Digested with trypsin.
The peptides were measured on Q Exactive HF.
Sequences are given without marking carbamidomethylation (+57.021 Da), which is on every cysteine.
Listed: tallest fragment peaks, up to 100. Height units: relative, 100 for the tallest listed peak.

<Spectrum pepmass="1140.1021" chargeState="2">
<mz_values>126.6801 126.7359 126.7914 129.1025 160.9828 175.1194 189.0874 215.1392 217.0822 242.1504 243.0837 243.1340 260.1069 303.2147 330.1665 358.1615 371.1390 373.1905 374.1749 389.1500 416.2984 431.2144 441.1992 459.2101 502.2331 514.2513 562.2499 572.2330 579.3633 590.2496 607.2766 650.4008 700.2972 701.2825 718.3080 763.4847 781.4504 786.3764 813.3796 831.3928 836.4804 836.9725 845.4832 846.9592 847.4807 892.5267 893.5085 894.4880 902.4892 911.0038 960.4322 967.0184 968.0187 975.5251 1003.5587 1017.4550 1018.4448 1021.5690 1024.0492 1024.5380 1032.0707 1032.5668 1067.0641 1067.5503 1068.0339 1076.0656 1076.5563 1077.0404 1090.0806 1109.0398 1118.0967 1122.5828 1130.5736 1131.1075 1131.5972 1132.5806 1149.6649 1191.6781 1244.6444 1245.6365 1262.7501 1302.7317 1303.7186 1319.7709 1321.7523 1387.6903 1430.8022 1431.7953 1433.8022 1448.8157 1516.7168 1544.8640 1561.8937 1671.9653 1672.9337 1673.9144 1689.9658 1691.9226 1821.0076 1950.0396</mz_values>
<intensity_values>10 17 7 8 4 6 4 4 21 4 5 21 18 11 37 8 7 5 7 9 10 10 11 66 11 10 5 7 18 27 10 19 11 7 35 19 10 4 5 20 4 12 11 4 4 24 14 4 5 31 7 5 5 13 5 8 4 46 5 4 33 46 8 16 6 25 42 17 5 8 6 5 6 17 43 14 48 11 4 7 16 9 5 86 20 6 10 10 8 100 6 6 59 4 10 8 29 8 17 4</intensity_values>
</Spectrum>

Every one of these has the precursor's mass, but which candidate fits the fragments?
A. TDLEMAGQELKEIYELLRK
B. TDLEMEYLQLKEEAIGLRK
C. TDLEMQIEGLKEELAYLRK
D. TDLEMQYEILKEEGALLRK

TDLEMQIEGLKEELAYLRK, choice C. Count the b and y ions that match: 17 for A, 14 for B, 30 for C and 17 for D.

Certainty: 99%
Fragment assignments: 129.1025 is y1-H2O+; 189.0874 is a2+; 215.1392 is internal LE-CO; 217.0822 is b2+; 242.1504 is internal QI; 243.1340 is internal LE; 260.1069 is internal MQ; 303.2147 is y2+; 330.1665 is b3+; 358.1615 is internal DLE; 371.1390 is internal EMQ-H2O; 373.1905 is internal MQI; 374.1749 is internal LEM; 389.1500 is internal EMQ; 416.2984 is y3+; 431.2144 is a4+; 441.1992 is b4-H2O+; 459.2101 is b4+; 502.2331 is internal LEMQ; 579.3633 is y4+; 590.2496 is b5+; 650.4008 is y5+; 700.2972 is b6-H2O+; 701.2825 is b6-NH3+; 718.3080 is b6+; 763.4847 is y6+; 781.4504 is y13++; 813.3796 is b7-H2O+; 831.3928 is b7+; 836.4804 is y14-H2O++; 836.9725 is y14-NH3++; 845.4832 is y14++; 892.5267 is y7+; 902.4892 is y15-NH3++; 911.0038 is y15++; 960.4322 is b8+; 967.0184 is y16-NH3++; 975.5251 is y16++; 1003.5587 is y8-H2O+; 1017.4550 is b9+; 1021.5690 is y8+; 1032.0707 is y17++; 1032.5668 is y17++ isotope; 1131.1075 is parent-H2O++; 1131.5972 is parent-NH3++; 1149.6649 is y9+; 1262.7501 is y10+; 1319.7709 is y11+; 1387.6903 is b12+; 1430.8022 is y12-H2O+; 1431.7953 is y12-NH3+; 1448.8157 is y12+; 1516.7168 is b13+; 1544.8640 is y13-NH3+; 1561.8937 is y13+; 1672.9337 is y14-NH3+; 1689.9658 is y14+; 1821.0076 is y15+; 1950.0396 is y16+